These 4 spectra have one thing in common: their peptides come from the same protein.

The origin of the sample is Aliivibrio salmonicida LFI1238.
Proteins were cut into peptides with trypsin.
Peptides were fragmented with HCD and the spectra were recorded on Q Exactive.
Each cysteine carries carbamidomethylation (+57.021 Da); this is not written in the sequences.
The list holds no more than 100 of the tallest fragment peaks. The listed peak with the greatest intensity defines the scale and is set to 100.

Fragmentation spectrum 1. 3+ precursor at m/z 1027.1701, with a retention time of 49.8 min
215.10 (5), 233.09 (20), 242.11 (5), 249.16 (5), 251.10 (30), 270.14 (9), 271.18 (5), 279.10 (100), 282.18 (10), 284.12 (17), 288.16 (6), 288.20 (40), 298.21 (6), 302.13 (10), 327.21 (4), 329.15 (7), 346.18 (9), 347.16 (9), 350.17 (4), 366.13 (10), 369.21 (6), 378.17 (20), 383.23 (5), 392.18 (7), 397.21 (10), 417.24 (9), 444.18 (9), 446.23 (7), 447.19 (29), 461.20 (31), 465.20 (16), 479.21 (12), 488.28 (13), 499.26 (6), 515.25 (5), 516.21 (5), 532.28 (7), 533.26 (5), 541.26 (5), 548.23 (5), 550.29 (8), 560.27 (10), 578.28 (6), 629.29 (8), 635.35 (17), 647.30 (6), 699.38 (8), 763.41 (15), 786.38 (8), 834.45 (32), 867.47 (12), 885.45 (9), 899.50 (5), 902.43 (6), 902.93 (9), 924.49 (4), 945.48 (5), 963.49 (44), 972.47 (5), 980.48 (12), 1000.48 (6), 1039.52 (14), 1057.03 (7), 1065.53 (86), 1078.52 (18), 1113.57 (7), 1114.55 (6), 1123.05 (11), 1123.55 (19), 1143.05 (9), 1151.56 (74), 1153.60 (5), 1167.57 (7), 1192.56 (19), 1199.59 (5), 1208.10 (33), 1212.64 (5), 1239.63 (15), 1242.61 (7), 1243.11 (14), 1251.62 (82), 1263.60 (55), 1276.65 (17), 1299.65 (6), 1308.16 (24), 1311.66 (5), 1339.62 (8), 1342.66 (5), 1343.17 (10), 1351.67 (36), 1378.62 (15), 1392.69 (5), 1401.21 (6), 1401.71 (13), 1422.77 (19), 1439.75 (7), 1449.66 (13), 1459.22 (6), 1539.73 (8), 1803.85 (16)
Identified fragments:
  288.20 y2 +LR
  417.24 y3 +E
  488.28 y4 +A
  635.35 y5 +F
  763.41 y6 +Q
  834.45 y7 +A
  963.49 y8 +E
  1078.52 y9 +D
  1192.56 y10 +N
  1263.60 y11 +A
  1378.62 y12 +D
  1449.66 y13 +A
  1803.85 y17
  902.43 y17^2+
  980.48 y18^2+ +R
  1065.53 y20^2+ +GL
  1123.05 y21^2+ +D
  1151.56 y22^2+ +G
  1208.10 y23^2+ +L
  1251.62 y24^2+ +S
  1308.16 y25^2+ +L
  1351.67 y26^2+ +S
  1401.21 y27^2+ +V
  279.10 b2 +YD
  378.17 b3 +V
  465.20 b4 +S
  578.28 b5 +L
  1276.65 b12
  271.18 y2-17
  945.48 y8-18
  1057.03 y20-17^2+
  1143.05 y22-17^2+
  1199.59 y23-17^2+
  1242.61 y24-18^2+
  1243.11 y24-17^2+
  1299.65 y25-17^2+
  1342.66 y26-18^2+
  1343.17 y26-17^2+
  1392.69 y27-17^2+
  447.19 b4-18
  560.27 b5-18
  647.30 b6-18
  251.10 a2
  350.17 a3
  550.29 a5
  215.10 int. DV
  242.11 int. PGS
  270.14 int. SLS-18
  284.12 int. DVS-18
  288.16 int. SLS
  302.13 int. DVS
  327.21 int. GLR
  541.26 int. PGSIAD
  902.93 y17^2+ iso1
  1123.55 y21^2+ iso1
  1401.71 y27^2+ iso1
Best hit: YDVSLSLGDGLRPGSIADANDEAQFAELR
Confidence in the match: 99%

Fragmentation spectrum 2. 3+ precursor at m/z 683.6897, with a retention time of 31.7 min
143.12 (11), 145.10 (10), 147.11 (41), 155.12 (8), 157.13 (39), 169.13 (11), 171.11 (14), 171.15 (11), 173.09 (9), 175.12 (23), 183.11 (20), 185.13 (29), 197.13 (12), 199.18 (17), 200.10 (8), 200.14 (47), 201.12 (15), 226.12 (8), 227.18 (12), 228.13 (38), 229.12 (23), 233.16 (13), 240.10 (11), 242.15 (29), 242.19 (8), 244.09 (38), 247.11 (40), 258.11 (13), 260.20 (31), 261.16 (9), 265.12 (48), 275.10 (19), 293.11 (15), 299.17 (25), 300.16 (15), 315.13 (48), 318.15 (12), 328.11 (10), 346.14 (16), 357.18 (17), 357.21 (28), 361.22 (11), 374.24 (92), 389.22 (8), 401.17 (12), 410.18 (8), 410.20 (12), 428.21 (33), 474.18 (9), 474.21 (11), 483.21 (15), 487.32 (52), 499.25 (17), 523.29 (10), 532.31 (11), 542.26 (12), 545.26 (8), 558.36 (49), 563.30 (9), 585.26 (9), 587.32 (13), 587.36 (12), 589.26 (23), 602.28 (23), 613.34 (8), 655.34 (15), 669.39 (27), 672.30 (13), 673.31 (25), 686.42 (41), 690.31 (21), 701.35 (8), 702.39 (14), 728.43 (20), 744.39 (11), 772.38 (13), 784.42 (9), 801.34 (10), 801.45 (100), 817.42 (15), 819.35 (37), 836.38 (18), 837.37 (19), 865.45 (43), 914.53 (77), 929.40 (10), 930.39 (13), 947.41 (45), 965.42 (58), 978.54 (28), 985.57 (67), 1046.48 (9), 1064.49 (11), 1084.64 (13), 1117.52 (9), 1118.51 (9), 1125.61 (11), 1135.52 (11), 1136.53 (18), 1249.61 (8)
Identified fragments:
  147.11 y1 +K
  260.20 y2 +I
  374.24 y3 +N
  487.32 y4 +I
  558.36 y5 +A
  686.42 y6 +Q
  801.45 y7 +D
  914.53 y8 +L
  985.57 y9 +A
  1084.64 y10 +V
  293.11 b2 +EY
  837.37 b7
  965.42 b8 +Q
  483.21 b8^2+
  1064.49 b9 +V
  1135.52 b10 +A
  242.19 y2-18
  357.21 y3-17
  669.39 y6-17
  784.42 y7-17
  275.10 b2-18
  346.14 b3-18
  589.26 b5-18
  690.31 b6-18
  819.35 b7-18
  410.18 b7-18^2+
  947.41 b8-18
  474.21 b8-18^2+
  1046.48 b9-18
  1117.52 b10-18
  1118.51 b10-17
  673.31 b12-18^2+
  265.12 a2
  143.12 int. VA-28
  157.13 int. AL-28
  171.11 int. VA
  185.13 int. AL
  200.10 int. QA
  200.14 int. AK
  201.12 int. LD-28
  228.13 int. QV
  229.12 int. LD
  240.10 int. EQ-18
  244.09 int. DQ
  258.11 int. EQ
  299.17 int. QVA
  300.16 int. ALD
  315.13 int. DQA
  357.18 int. EQV
  428.21 int. EQVA
  474.18 int. DTEQ
Best hit: EYAKDTEQVALDQAINIK
Confidence in the match: 99%

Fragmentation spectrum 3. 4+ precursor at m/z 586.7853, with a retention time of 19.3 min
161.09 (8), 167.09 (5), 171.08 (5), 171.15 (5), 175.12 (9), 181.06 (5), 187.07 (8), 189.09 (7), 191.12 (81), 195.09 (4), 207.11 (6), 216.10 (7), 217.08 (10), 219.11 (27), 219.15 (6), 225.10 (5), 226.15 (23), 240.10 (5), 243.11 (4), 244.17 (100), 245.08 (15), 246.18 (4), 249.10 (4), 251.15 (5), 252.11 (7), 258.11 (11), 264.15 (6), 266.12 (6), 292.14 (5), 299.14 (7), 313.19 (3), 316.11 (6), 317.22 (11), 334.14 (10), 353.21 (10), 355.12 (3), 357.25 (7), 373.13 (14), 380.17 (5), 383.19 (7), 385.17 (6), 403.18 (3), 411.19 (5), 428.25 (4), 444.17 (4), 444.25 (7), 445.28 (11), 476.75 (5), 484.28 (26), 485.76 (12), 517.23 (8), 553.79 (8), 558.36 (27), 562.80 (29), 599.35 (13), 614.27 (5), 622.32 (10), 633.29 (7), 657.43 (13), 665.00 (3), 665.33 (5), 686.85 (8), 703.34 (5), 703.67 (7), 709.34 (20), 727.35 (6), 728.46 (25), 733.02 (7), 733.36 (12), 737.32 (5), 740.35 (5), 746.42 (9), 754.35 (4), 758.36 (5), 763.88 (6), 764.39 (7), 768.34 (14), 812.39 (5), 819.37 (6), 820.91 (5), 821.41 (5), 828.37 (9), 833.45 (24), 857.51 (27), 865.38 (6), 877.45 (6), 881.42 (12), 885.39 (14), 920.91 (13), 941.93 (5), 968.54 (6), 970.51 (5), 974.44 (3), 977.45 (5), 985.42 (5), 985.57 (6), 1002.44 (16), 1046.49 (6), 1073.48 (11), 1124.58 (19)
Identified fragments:
  244.17 y2 +PK
  357.25 y3 +L
  599.35 y6 +GAN
  746.42 y7 +F
  833.45 y8 +S
  970.51 y9 +H
  485.76 y9^2+
  1124.58 y11 +PG
  562.80 y11^2+
  763.88 y14^2+ +HQH
  820.91 y15^2+ +N
  877.45 y16^2+ +L
  709.34 y19^3+ +DEQ
  733.02 y20^3+ +A
  219.11 b2 +FA
  334.14 b3 +D
  226.15 y2-18
  476.75 y9-18^2+
  553.79 y11-18^2+
  622.32 y12-18^2+
  686.85 y13-17^2+
  812.39 y15-17^2+
  191.12 a2
  167.09 int. GH-28
  187.07 int. AD
  195.09 int. GH
  217.08 int. DE-28
  225.10 int. HS
  240.10 int. EQ-18
  243.11 int. GAN
  245.08 int. DE
  252.11 int. NH
  258.11 int. EQ
  266.12 int. HQ
  292.14 int. HPG
  316.11 int. ADE
  355.12 int. DEQ-18
  373.13 int. DEQ
  380.17 int. NHQ
  403.18 int. HQH
  444.17 int. ADEQ
  517.23 int. NHQH
  733.36 y20^3+ iso1
  764.39 y14^2+ iso1
  821.41 y15^2+ iso1
Best hit: FADEQLNHQHPGHSFGANLPK
Confidence in the match: 99%

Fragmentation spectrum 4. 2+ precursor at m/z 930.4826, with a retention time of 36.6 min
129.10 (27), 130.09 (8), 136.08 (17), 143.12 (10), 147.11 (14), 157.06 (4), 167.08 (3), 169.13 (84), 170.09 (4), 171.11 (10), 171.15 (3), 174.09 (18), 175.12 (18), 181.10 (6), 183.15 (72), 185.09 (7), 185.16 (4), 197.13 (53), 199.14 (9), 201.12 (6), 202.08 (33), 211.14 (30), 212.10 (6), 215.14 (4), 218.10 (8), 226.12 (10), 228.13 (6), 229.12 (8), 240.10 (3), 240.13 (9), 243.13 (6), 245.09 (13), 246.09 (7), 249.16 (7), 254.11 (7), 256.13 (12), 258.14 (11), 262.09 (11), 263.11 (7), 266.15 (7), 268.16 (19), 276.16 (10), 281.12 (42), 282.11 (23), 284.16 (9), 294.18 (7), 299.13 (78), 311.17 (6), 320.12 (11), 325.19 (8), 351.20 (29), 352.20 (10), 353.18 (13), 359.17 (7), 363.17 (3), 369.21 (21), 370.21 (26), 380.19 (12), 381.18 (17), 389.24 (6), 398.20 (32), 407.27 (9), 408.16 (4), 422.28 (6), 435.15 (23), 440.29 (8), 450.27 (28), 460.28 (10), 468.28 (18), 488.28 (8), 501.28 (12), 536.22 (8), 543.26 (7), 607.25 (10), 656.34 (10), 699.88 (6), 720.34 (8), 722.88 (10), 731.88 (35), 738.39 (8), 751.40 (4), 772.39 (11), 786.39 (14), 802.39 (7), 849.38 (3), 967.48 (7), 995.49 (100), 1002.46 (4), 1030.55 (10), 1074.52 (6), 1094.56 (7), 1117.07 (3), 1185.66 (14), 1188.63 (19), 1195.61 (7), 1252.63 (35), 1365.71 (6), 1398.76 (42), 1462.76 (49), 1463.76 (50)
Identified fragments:
  147.11 y1 +K
  276.16 y2 +E
  389.24 y3 +L
  460.28 y4 +A
  751.40 y6 +YQ
  995.49 y8 +PM(+15.99)
  1094.56 y9 +V
  1195.61 y10 +T
  1252.63 y11 +G
  1365.71 y12 +I
  1462.76 y13 +P
  731.88 y13^2+
  202.08 b2 +NS
  299.13 b3 +P
  398.20 b4 +V
  129.10 y1-18
  130.09 y1-17
  258.14 y2-18
  1030.55 y9-64
  1188.63 y11-64
  1398.76 y13-64
  699.88 y13-64^2+
  722.88 y13-18^2+
  281.12 b3-18
  282.11 b3-17
  380.19 b4-18
  381.18 b4-17
  174.09 a2
  370.21 a4
  266.15 int. SPV-18
  268.16 int. PIG
  284.16 int. SPV
  294.18 int. PVP
  363.17 int. YQA
  369.21 int. PIGT
  407.27 int. PVPI
  408.16 int. PM(+15.99)Y
  468.28 int. PIGTV
  536.22 int. PM(+15.99)YQ
  607.25 int. PM(+15.99)YQA
  720.34 int. PM(+15.99)YQAL
  136.08 imm(Y)
  1463.76 y13 iso1
Best hit: NSPVPIGTVPM(+15.99)YQALEK
Confidence in the match: 99%

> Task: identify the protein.
Phosphomethylpyrimidine synthase (thiC, B6EGV1).

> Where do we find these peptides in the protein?
FADEQLNHQHPGHSFGANLPK (173-193), NSPVPIGTVPMYQALEK (283-299), YDVSLSLGDGLRPGSIADANDEAQFAELR (383-411), EYAKDTEQVALDQAINIK (596-613).

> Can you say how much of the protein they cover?
Out of 648 residues, 85; that is 13%.